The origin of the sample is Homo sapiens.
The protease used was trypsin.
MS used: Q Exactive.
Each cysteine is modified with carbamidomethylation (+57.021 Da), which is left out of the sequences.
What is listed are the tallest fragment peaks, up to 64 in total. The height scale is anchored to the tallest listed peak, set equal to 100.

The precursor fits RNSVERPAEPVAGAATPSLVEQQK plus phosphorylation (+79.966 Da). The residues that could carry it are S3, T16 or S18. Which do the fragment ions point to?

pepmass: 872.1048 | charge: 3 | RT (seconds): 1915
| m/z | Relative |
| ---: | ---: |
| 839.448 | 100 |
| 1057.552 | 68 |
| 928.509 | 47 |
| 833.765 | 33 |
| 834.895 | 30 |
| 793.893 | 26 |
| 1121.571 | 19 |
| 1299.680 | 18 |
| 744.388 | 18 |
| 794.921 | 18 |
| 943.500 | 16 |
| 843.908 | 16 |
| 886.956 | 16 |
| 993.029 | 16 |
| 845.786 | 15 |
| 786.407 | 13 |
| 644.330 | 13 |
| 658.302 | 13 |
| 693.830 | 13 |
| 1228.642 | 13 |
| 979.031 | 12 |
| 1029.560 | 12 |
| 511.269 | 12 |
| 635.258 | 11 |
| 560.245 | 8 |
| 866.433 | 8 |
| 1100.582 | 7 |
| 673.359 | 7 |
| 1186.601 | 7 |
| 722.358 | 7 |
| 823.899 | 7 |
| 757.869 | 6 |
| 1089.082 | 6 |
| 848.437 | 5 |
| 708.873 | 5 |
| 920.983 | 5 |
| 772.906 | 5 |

S3 fits b11 2+ at 658.302, b12 2+ at 693.830 and y13 at 1299.680; the alternative, T16, fails to. Judged by b11 2+ at 658.302, y8 at 928.509 and y13 at 1299.680, the fit is to S3 and not to S18. It sits on S3: RNS[+79.9663]VERPAEPVAGAATPSLVEQQK.

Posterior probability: 0.99
Ions assigned: {"y8": 928.509, "y9": 1029.560, "y10": 1100.582, "y12": 1228.642, "y13": 1299.680, "y17 2+": 848.437, "y21 2+": 1089.082, "b9 2+": 560.245, "b11 2+": 658.302, "b12 2+": 693.830, "b14 2+": 757.869, "b16 2+": 843.908, "b9-H3PO4 2+": 511.269, "b13-H3PO4 2+": 673.359, "b14-H3PO4 2+": 708.873, "b15-H3PO4 2+": 744.388, "b16-H3PO4 2+": 794.921, "b16-H2O 2+": 834.895, "b18-H3PO4 2+": 886.956, "b19-H3PO4 2+": 943.500, "b20-H3PO4 2+": 993.029, "b21-H3PO4 2+": 1057.552, "b22-H3PO4 2+": 1121.571, "precursor-H3PO4 3+": 839.448, "precursor-NH3 3+": 866.433}